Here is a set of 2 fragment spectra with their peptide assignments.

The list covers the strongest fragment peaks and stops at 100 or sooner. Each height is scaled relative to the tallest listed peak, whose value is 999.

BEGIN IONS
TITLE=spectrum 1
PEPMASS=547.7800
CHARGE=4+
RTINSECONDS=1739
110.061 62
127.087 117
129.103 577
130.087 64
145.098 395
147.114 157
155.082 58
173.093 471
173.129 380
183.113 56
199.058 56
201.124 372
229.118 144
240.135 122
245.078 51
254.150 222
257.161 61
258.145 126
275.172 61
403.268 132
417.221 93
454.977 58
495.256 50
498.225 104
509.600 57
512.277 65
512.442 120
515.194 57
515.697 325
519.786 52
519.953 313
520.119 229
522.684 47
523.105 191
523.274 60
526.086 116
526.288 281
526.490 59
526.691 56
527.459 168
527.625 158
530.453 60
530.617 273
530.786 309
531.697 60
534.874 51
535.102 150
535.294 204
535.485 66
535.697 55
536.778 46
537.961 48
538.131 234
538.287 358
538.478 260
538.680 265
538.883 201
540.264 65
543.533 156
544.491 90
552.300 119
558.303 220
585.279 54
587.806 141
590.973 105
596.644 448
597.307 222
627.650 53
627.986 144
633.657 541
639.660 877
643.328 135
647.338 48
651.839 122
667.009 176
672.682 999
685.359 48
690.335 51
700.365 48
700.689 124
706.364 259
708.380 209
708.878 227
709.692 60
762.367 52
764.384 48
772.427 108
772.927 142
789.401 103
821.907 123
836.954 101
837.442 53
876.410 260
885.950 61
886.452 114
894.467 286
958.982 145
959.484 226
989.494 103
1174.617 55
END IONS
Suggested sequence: ATVEDEKLQGKINDEDKQK (confidence 0.90)
Protein match: Heat shock cognate 71 kDa protein (HSPA8, P11142)
Position in protein: 551-569
Observed mass: 2187.091 Da
Order taken from the database: G10-K11, E15-D16
What each peak is: 129.103: y1-H2O; 130.087: y1-NH3; 145.098: a2; 147.114: y1; 155.082: b2-H2O; 173.093: b2; 173.129: internal-TV-CO; 183.113: internal-TV-H2O; 201.124: internal-TV; 229.118: internal-VE; 245.078: internal-ED; 254.150: b3-H2O; 257.161: y2-H2O; 258.145: y2-NH3; 275.172: y2; 403.268: y3; 495.256: y8^2; 498.225: b5-H2O; 543.533: precursor-NH3^4; 558.303: y14^3; 587.806: y10^2; 596.644: y15^3; 639.660: y16^3; 643.328: y11-NH3^2; 647.338: y5; 651.839: y11^2; 672.682: y17^3; 706.364: y18^3; 708.380: y12^2; 708.878: y12^2 iso1; 762.367: y6; 772.427: y13^2; 772.927: y13^2 iso1; 836.954: y14^2; 876.410: y7; 885.950: y15-NH3^2; 886.452: b8; 894.467: y15^2; 958.982: y16^2; 959.484: y16^2 iso1; 989.494: y8; 1174.617: y10

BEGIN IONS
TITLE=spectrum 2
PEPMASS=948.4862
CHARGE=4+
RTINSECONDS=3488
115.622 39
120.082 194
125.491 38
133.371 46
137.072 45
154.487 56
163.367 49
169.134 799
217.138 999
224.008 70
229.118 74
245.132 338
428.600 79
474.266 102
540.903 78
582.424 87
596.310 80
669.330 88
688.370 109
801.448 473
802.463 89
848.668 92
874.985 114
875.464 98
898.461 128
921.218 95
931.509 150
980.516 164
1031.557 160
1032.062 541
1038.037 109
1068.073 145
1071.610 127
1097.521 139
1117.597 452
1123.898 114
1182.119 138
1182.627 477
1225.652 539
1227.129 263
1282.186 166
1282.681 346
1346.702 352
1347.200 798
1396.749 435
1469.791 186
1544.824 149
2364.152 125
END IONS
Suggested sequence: IMSGESTFFVELSETASILMHATAHSLVLVDELGR (confidence 0.90)
Protein match: DNA mismatch repair protein Msh6 (MSH6, P52701)
Position in protein: 1183-1217
Observed mass: 3789.916 Da
Order taken from the database: I1-M2, S3-F8, F9-V10, T15-A16, S17-I18, L19-V28, V30-D31, E32-R35
What each peak is: 120.082: imm F; 217.138: a2; 229.118: internal-VE; 245.132: b2; 474.266: y4; 688.370: y6; 801.448: y7; 931.509: y17^2; 1031.557: y19^2; 1117.597: y21^2; 1182.119: y22^2; 1225.652: y23^2; 1282.186: y24^2; 1282.681: y24^2 iso1; 1346.702: y25^2; 1347.200: y25^2 iso1; 1469.791: y27^2; 2364.152: b22-H2O

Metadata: The sample derives from Homo sapiens. The proteins were cleaved with trypsin. Fragmentation by HCD.